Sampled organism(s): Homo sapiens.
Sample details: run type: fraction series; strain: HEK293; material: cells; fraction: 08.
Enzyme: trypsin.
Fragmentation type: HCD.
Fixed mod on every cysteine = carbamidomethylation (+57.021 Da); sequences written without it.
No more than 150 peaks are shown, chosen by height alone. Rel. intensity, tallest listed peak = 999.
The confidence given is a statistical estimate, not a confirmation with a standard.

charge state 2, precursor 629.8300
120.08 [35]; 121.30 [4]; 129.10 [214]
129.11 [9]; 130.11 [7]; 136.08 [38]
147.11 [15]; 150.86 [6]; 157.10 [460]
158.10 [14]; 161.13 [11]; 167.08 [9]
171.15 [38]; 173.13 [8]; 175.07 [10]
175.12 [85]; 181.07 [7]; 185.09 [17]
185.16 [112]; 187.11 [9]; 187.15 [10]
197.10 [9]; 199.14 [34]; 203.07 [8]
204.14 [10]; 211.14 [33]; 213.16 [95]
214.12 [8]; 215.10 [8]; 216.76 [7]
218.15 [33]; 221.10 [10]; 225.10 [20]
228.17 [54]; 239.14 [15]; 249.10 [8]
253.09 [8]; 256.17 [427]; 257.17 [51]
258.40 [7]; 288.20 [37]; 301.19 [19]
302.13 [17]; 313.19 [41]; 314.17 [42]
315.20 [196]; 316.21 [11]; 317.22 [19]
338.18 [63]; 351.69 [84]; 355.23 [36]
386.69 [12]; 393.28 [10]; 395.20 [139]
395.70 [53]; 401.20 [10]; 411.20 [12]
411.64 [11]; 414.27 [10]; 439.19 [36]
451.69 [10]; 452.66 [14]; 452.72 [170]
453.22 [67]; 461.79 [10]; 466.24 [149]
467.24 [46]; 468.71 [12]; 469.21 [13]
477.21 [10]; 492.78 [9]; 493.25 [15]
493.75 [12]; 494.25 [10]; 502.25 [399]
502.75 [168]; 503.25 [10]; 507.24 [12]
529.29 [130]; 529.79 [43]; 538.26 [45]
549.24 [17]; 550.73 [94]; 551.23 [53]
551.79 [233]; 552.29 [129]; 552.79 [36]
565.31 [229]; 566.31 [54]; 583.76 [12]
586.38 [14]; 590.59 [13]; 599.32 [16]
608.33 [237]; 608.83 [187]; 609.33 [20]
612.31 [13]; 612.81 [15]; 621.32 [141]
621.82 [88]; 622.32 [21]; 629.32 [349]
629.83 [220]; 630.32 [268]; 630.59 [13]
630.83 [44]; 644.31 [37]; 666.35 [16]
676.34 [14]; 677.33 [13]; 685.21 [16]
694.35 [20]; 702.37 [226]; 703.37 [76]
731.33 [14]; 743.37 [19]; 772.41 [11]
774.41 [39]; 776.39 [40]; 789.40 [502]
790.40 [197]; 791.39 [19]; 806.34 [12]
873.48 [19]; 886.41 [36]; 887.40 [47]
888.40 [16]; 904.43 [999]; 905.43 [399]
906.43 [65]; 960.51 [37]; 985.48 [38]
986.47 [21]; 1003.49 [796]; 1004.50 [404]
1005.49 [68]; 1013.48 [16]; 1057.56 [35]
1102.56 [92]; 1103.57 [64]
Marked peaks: y1 +R at 175.12; y2 +Y at 338.18; y3 +Q at 466.24; y4 +V at 565.31; y5 +H at 702.37; y5^2+ at 351.69; y6 +S at 789.40; y6^2+ at 395.20; y7 +D at 904.43; y7^2+ at 452.72; y8 +V at 1003.49; y8^2+ at 502.25; y9 +V at 1102.56; y9^2+ at 551.79; b1 +[+43.0058]-L at 157.10; b2 +V at 256.17; b3 +V at 355.23; b6 +DSH at 694.35; y6-NH3^2+ at 386.69; y7-H2O at 886.41; y7-NH3 at 887.40; y8-H2O at 985.48; y8-NH3 at 986.47; y8-H2O^2+ at 493.25; b6-H2O at 676.34; a1 at 129.10; a2 at 228.17; prec-NH3^2+ at 621.32; prec^2+ at 629.83; internal VV-CO at 171.15; internal DS-CO at 175.07; internal VD-CO at 187.11; internal SH-CO at 197.10; internal VV at 199.14; internal DS at 203.07; internal VD at 215.10; internal SH at 225.10; internal VDS at 302.13; internal VVD at 314.17; internal VDSH at 439.19; imm R at 129.11; imm Y at 136.08; a1 iso1 at 130.11; b1 iso1 at 158.10; b2 iso1 at 257.17; y6^2+ iso1 at 395.70; y7^2+ iso1 at 453.22; y3 iso1 at 467.24; y8-H2O^2+ iso1 at 493.75; y8-H2O^2+ iso2 at 494.25; y8^2+ iso1 at 502.75; y8^2+ iso2 at 503.25; y9^2+ iso1 at 552.29; y9^2+ iso2 at 552.79; y4 iso1 at 566.31; prec-NH3^2+ iso1 at 621.82; prec-NH3^2+ iso2 at 622.32; y5 iso1 at 703.37; y6 iso1 at 790.40; y7-NH3 iso1 at 888.40; y7 iso1 at 905.43; y7 iso2 at 906.43; y8 iso1 at 1004.50; y9 iso1 at 1103.57
Likeliest peptide: [+43.0058]-LVVDSHVQYR
Confidence in the match: secure
Alternatives: none in contention
Mods: carbamylation on the N-terminus
Formula: C55H87N17O17
Theoretical neutral mass: 1257.6466 Da
Matched intensity: 74%
Bond coverage: 9 of 9
Species: Homo sapiens
Measured neutral mass: 1257.645 Da
Residues the ladder does not order: none